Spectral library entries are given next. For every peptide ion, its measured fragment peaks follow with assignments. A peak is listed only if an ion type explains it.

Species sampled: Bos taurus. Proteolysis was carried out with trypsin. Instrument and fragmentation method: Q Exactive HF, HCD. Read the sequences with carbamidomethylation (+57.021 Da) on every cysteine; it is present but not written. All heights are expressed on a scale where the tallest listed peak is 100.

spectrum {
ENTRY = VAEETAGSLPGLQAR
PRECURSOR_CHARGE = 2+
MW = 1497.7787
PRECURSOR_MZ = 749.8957
143.118  47% = a2; 171.113  36% = b2; 175.119  49% = y1; 300.151  19% = b3; 476.272  32% = y10-H2O++; 641.375  100% = y6; 656.332  20% = y13-NH3++; 898.514  80% = y9; 969.542  30% = y10; 1070.584  37% = y11
}
Assignment confidence: 99%